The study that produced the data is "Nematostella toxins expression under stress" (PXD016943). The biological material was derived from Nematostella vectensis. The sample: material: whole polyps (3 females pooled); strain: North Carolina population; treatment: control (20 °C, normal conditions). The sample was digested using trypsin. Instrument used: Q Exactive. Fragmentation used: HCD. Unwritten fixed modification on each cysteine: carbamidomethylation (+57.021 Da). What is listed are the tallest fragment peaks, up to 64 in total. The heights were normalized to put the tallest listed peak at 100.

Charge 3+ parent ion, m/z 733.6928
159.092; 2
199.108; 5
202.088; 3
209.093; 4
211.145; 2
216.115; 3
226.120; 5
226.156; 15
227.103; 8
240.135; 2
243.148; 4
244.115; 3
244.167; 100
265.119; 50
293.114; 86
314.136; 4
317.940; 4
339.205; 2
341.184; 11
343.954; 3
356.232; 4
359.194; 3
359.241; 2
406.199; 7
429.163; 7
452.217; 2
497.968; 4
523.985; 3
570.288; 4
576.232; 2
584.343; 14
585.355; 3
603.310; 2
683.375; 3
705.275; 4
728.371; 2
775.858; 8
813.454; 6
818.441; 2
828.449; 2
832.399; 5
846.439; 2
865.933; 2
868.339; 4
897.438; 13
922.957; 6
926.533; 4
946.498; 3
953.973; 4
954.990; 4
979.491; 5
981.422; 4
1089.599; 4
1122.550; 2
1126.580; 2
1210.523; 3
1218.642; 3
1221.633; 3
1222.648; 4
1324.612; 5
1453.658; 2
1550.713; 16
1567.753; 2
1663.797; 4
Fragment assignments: 244.17 = y2 +PK; 359.19 = y3 +D; 584.34 = y5 +PK; 813.45 = y7 +TQ; 926.53 = y8 +I; 1089.60 = y9 +Y; 1218.64 = y10 +E; 897.44 = y15(2+); 953.97 = y16(2+) +L; 293.11 = b2 +YE; 406.20 = b3 +L; 981.42 = b8; 226.16 = y2-H2O; 341.18 = y3-H2O; 265.12 = a2; 199.11 = PE-CO internal; 209.09 = PE-H2O internal; 211.15 = LP internal; 226.12 = QP internal; 227.10 = PE internal; 314.14 = PES internal; 429.16 = PESD internal; 576.23 = PESDF internal; 705.28 = PESDFE internal
Best candidate: YELPESDFEYITQPKDPK
Chance of being right: 99%
Mods: none
Elemental formula: C101H147N21O34
Calculated mass: 2198.0419 Da
Intensity explained: 73%
Bond coverage: 9 of 17
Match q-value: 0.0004
Species: Nematostella vectensis
Specificity: one end was not made by the enzyme
Order not shown by the fragments: Y1-E2, P4-F8, T12-Q13, P14-K15, P17-K18